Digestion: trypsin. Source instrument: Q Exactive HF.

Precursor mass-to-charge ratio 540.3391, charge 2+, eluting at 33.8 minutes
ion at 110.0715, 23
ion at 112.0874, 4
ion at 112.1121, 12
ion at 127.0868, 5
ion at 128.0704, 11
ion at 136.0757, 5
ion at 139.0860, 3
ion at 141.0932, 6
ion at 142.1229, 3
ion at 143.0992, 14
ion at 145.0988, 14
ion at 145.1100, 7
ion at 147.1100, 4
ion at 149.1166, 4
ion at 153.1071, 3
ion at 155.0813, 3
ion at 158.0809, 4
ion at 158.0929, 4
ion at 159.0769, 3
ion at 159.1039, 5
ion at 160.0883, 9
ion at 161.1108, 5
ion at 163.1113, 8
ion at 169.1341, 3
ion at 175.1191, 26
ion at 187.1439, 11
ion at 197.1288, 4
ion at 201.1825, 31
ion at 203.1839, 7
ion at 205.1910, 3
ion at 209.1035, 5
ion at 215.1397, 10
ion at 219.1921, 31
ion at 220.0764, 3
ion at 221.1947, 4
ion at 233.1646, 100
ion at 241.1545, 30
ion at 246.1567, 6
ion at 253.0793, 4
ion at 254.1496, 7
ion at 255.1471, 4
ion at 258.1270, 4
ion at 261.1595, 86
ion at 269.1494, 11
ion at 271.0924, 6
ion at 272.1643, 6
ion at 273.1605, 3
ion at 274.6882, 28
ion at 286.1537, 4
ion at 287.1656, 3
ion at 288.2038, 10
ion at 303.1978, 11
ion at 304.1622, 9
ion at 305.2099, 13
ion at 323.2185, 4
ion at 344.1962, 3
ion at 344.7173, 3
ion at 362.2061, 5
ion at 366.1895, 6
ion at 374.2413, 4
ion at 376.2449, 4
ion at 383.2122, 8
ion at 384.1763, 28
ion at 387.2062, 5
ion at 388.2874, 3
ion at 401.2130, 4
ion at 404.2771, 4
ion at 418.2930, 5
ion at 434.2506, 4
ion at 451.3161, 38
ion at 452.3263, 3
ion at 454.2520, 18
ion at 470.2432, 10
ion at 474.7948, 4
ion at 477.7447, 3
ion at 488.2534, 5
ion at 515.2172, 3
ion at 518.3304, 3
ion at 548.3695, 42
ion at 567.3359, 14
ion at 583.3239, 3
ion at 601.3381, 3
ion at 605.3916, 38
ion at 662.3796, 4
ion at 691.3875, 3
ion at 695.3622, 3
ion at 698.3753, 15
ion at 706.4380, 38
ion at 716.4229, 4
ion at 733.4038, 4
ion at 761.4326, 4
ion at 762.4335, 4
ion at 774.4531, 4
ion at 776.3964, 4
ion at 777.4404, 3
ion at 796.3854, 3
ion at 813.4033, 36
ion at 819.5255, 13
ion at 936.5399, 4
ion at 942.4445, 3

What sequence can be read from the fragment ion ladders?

The precursor is at m/z 540.3391, its charge is 2+, and its neutral mass is 1078.664 Da.

Reading from the C-terminal end, the y series starts at water plus a proton (19.018):
y1 451.3161: +432.2983 = K(+304.21)
y2 548.3695: +97.0534 = P
y3 605.3916: +57.0221 = G
y4 706.4380: +101.0464 = T
y5 819.5255: +113.0875 = L/I
The gap from the last y ion to the whole peptide (MH+) is 260.15, which corresponds to possibly F + L/I

b ions: N-terminus first, starting mass one proton (1.007):
b2 261.1595: +260.1522 = possibly F + L/I
b3 374.2413: +113.0818 = L/I

Reading, N- to C-terminus: [260.1522 Da]LTGPK[iTRAQ8plex] (unresolved stretches are given as masses). Any L could be I.

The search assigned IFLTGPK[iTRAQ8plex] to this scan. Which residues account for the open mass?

260.1522 = IF (calculated 260.152)
Calculated mass 1078.669 Da; observed 1078.664 Da.

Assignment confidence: secure
Peak annotations:
  233.16 a2
  261.16 b2
  548.37 y2
  706.44 y4
  451.32 y1
  605.39 y3
  305.21 cleaved tag
  819.53 y5
  362.21 internal-FLT
  374.24 b3
  474.79 y6-H2O²⁺
  344.20 internal-FLT-H2O
  344.72 y4-H2O²⁺